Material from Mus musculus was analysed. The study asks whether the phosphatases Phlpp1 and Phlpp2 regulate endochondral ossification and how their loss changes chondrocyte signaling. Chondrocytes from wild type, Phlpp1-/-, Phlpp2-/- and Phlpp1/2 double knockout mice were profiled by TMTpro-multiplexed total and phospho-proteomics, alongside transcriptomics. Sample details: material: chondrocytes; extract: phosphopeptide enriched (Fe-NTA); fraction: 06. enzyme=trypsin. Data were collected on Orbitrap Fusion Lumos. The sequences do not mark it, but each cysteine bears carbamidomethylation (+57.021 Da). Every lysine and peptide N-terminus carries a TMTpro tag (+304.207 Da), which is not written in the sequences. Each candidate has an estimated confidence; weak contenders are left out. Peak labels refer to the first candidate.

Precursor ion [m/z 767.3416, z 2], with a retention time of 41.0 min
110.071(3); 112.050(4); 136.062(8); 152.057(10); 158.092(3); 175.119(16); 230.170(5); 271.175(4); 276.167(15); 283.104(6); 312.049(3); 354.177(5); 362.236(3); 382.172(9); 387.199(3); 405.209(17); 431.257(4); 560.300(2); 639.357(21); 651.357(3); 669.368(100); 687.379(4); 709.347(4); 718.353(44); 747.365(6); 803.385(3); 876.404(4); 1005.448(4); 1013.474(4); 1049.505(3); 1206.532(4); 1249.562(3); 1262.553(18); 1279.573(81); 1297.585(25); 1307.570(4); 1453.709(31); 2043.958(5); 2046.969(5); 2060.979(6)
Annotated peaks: 175.119 = y1 +R, 276.167 = y2 +T, 405.209 = y3 +E, 747.365 = y6 +NLD, 876.404 = y7 +E, 1005.448 = y8 +E, 362.236 = b1 +G, 158.092 = y1-NH3, 387.199 = y3-H2O, 431.257 = b2-H3PO4, 560.300 = b3-H3PO4, 803.385 = b5-H3PO4, 718.353 = p-H3PO4++
Call: GS[+79.9663]EENLDETR
Chance of being right: 99%
Modifications: phosphorylation on S2
Elemental formula: C52[13C]7H98N15[15N]2O28P
Theoretical neutral mass: 1532.6680 Da
Mass error: +0.4 ppm
From protein: Alpha-adducin (Add1, Q9QYC0)
Location: 585-594
Neutral mass: 1532.669 Da
Residues the ladder does not order: N5-D7